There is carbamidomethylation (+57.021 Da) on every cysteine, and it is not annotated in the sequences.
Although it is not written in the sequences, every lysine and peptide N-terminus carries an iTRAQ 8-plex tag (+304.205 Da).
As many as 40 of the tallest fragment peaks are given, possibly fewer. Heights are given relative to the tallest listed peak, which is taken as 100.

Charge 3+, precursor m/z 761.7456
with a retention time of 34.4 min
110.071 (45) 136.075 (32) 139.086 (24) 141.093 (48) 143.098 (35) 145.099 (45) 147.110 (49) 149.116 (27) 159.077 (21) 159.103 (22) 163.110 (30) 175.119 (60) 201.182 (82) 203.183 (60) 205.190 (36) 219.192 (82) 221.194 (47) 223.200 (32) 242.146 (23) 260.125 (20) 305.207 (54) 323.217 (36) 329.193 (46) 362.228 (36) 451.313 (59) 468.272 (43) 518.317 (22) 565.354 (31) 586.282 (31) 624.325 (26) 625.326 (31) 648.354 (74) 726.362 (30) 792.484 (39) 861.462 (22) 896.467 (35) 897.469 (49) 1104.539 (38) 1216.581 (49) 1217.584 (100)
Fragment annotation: 451.313 [y1] | 565.354 [y2] | 792.484 [y5] | 362.228 [b1] | 518.317 [b3] | 861.462 [b6] | 1104.539 [b9-H2O] | 305.207 [cleaved tag]
Peptide: GGVLDDSSSVAAQGGINK, 80%

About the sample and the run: Sample source (organism): Penaeus vannamei. Sample conditions: material: hepatopancreas; treatment: white spot syndrome virus infection; time: 12 h post infection. Protein digestion was performed with trypsin. Spectra from Q Exactive HF.